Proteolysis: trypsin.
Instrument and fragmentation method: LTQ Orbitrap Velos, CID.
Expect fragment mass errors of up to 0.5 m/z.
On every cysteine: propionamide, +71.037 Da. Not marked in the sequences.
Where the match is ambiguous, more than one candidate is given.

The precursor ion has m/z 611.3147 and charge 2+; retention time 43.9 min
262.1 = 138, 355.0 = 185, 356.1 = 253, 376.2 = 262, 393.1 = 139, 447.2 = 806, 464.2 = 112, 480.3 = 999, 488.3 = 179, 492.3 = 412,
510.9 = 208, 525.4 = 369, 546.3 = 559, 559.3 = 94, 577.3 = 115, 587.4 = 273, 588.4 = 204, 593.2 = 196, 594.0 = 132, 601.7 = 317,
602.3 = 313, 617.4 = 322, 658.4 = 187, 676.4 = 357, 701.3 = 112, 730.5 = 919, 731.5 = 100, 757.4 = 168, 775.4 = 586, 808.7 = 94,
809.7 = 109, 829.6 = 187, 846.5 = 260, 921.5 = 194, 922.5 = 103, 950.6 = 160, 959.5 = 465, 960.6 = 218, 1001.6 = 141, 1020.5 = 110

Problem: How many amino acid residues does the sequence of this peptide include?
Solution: Residues: 12.

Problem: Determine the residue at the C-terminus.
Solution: R (arginine).

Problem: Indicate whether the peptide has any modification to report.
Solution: No reportable modification.

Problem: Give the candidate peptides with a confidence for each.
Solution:
* GYGDVLAVANSR	0.99

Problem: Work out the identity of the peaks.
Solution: 730.5: y7, 447.2: y4, 775.4: b8, 546.3: y5, 492.3: b5, 676.4: b7, 617.4: y6, 602.3: prec-H2O²⁺, 587.4: b6-H2O, 376.2: y3, 846.5: b9, 829.6: y8, 658.4: b7-H2O, 757.4: b8-H2O, 1001.6: y10, 393.1: b4, 262.1: y2, 577.3: a6, 464.2: a5, 731.5: y7 M+1

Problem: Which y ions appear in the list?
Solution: y2, y3, y4, y5, y6, y7, y8 and y10.

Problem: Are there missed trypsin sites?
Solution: Missed cleavages: none.

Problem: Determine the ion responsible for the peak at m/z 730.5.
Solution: The peak at m/z 730.5 is y7: the last 7 residues (LAVANSR), charge 1+.